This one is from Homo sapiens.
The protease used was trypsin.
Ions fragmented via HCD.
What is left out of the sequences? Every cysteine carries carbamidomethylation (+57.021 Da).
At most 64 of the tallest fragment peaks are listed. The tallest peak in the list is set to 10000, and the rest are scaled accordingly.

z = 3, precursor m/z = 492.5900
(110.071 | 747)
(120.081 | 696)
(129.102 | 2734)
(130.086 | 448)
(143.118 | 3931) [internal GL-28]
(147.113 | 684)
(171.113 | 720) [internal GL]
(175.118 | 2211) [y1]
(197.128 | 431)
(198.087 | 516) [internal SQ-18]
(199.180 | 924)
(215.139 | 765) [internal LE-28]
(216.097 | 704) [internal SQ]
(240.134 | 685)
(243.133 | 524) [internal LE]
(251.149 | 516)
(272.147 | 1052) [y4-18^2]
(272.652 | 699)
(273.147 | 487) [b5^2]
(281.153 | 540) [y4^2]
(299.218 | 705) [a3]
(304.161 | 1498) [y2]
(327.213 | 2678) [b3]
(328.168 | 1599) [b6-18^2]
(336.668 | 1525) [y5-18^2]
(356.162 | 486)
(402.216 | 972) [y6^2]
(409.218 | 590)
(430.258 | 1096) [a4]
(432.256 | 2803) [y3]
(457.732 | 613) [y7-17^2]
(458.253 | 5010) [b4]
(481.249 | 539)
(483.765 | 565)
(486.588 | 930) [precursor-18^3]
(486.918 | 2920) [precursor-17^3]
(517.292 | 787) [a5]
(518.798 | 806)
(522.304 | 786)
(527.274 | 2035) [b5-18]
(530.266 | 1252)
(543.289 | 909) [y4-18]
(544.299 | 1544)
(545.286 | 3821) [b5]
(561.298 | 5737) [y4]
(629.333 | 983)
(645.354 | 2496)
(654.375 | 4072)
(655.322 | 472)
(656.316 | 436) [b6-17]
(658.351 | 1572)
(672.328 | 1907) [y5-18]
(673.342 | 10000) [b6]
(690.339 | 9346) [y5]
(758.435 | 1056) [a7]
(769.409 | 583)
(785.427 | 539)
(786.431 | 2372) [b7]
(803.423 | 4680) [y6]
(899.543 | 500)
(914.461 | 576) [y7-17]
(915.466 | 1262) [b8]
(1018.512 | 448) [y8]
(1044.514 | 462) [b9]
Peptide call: RGLMSQLEEKER 99%
Modified residues: none
Chemical formula: C60H106N20O21S
Calculated monoisotopic mass: 1474.7562 Da
Source protein: Kinesin-like protein KIFC1 (KIFC1, Q9BW19)
Organism: Homo sapiens